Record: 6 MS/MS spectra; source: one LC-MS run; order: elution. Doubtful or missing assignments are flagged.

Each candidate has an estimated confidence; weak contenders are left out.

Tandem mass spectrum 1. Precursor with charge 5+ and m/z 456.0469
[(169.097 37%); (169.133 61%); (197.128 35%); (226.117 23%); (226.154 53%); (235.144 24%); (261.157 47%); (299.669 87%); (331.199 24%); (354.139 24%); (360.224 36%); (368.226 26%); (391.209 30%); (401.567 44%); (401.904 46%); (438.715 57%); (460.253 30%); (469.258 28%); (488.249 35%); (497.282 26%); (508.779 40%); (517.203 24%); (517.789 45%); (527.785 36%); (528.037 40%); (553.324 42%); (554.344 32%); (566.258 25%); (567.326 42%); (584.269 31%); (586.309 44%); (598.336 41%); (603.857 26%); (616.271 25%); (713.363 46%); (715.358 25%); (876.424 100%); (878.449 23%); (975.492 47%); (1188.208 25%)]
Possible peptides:
* APPKKPDNKEPVVYDTHVNK (0.90)
What each peak is: {"169.097": "b2", "169.133": "internal PV-CO", "197.128": "internal PV", "226.154": "internal PK", "261.157": "y2", "299.669": "y5++", "354.139": "internal DTH", "360.224": "y3", "391.209": "y10+++", "438.715": "y7++", "488.249": "y8++", "497.282": "y4", "517.203": "internal YDTH", "584.269": "internal PDNKE", "586.309": "y10++", "598.336": "y5", "713.363": "y6", "876.424": "y7", "975.492": "y8"}

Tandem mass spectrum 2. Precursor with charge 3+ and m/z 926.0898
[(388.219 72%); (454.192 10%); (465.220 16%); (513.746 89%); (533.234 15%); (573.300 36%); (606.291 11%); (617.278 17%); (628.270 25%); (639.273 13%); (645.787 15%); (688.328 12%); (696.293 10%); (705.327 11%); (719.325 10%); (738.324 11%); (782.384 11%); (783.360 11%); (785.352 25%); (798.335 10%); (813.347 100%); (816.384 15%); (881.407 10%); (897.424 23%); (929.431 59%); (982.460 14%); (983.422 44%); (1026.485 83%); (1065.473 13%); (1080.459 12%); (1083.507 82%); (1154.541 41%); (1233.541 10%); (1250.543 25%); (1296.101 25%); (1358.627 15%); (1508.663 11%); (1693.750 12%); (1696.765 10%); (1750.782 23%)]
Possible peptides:
* VAGC[+57.0215]GRQEAPGQGDGEQAFQEDREGK (0.60)
What each peak is: {"465.220": "b9++", "513.746": "b10++", "606.291": "b12++", "785.352": "b16++", "929.431": "b9", "1026.485": "b10", "1083.507": "b11", "1508.663": "y13", "1693.750": "y15", "1750.782": "y16"}

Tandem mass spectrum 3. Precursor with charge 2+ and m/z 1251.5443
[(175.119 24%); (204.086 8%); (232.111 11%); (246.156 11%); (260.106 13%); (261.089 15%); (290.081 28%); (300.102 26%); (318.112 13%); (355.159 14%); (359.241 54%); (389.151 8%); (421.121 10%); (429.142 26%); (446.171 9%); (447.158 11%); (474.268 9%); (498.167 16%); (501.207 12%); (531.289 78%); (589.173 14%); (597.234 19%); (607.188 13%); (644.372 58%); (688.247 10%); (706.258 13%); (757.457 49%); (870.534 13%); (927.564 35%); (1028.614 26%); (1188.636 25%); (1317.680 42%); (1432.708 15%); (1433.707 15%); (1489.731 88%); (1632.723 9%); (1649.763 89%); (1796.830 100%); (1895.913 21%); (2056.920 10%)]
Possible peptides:
* EGMEC[+57.0215]VFC[+57.0215]GDEC[+57.0215]TGLLLGDLAR (0.99)
What each peak is: {"175.119": "y1", "232.111": "internal C[+57.0215]V-CO", "246.156": "y2", "260.106": "internal C[+57.0215]V", "261.089": "internal ME", "290.081": "internal EC[+57.0215]", "300.102": "b3-H2O", "318.112": "b3", "359.241": "y3", "389.151": "internal EC[+57.0215]V", "421.121": "internal MEC[+57.0215]", "429.142": "b4-H2O", "447.158": "b4", "474.268": "y4", "531.289": "y5", "589.173": "b5-H2O", "607.188": "b5", "644.372": "y6", "688.247": "b6-H2O", "706.258": "b6", "757.457": "y7", "870.534": "y8", "927.564": "y9", "1028.614": "y10", "1188.636": "y11", "1317.680": "y12", "1432.708": "y13", "1433.707": "y13 isotope", "1489.731": "y14", "1632.723": "y15-NH3", "1649.763": "y15", "1796.830": "y16", "1895.913": "y17"}

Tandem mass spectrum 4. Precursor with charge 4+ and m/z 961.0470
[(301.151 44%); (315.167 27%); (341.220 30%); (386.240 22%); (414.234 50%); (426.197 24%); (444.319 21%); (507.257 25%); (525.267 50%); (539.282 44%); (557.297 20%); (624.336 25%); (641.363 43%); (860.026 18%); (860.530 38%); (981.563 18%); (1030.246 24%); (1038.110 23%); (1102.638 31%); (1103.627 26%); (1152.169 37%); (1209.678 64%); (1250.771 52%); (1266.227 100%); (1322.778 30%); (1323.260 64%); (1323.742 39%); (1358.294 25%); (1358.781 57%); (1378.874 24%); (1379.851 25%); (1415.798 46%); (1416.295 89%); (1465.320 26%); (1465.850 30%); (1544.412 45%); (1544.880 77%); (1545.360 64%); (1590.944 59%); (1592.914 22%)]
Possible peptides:
* VQLSNVLGTVDAILDVEIQDKPDKPTGPIVIEALLK (0.90)
What each peak is: {"301.151": "internal SNV", "315.167": "internal LSN", "341.220": "b3", "414.234": "internal LSNV", "444.319": "y4", "525.267": "b5-NH3", "539.282": "internal PDKPT", "624.336": "b6-NH3", "641.363": "b6", "860.026": "y16++", "860.530": "y16++ isotope", "981.563": "y18++", "1038.110": "y19++", "1102.638": "y20++", "1152.169": "y21++", "1209.678": "y22++", "1250.771": "y12", "1266.227": "y23++", "1322.778": "y24++", "1358.294": "y25++", "1378.874": "y13", "1415.798": "y26++", "1416.295": "y26++ isotope", "1465.320": "y27++", "1590.944": "y15"}

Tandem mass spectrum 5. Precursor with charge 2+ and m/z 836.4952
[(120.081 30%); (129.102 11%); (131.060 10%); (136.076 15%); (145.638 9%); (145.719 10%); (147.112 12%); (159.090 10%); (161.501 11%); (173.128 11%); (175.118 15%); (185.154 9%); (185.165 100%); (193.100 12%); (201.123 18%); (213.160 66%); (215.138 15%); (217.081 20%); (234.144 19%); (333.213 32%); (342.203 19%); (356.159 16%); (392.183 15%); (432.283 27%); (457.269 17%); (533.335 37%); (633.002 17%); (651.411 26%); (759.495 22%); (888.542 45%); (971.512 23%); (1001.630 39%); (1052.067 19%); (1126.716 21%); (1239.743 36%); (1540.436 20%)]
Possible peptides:
* LVESELLEILTVVSK (0.99)
What each peak is: {"129.102": "y1-H2O", "147.112": "y1", "173.128": "internal TV-CO", "185.165": "a2", "201.123": "internal TV", "213.160": "b2", "215.138": "internal LT", "217.081": "internal ES", "234.144": "y2", "333.213": "y3", "342.203": "b3", "432.283": "y4", "457.269": "internal EILT", "533.335": "y5", "759.495": "y7", "888.542": "y8", "1001.630": "y9"}

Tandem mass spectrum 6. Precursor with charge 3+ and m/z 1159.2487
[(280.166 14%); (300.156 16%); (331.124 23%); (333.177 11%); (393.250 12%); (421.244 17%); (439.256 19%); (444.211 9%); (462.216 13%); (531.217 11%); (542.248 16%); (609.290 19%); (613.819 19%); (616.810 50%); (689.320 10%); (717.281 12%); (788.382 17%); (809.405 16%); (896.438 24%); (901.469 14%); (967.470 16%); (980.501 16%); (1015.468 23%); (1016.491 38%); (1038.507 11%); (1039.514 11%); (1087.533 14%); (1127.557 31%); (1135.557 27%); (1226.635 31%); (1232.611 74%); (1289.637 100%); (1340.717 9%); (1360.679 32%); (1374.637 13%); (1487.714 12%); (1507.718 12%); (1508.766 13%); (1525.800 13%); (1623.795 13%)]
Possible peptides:
* EPVLPLSEDFVLDALSQDFAGPPAASSLFEDAK (0.99)
What each peak is: {"300.156": "internal LDA", "331.124": "internal SQD", "333.177": "y3", "421.244": "b4-H2O", "439.256": "b4", "444.211": "y4-H2O", "462.216": "y4", "542.248": "internal PLSED", "609.290": "y5", "616.810": "y12++", "809.405": "y7", "896.438": "y8", "967.470": "y9", "980.501": "b9", "1038.507": "y10", "1039.514": "y10 isotope", "1127.557": "b10", "1135.557": "y11", "1226.635": "b11", "1232.611": "y12", "1289.637": "y13", "1360.679": "y14", "1507.718": "y15", "1525.800": "b14"}

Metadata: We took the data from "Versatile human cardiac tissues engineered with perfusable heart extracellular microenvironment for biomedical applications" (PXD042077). The biological source of the sample is Sus scrofa domesticus. Decellularized porcine heart extracellular matrix (HEM) hydrogel, used as a scaffold for engineered human cardiac tissues, was profiled by bottom-up proteomics. The design tests reproducibility across production batches from one donor (A#1–A#3) and across different donor hearts (A, B, C). Digestion of the proteins employed trypsin. Peptides were fragmented with HCD and the spectra were recorded on Q Exactive HF.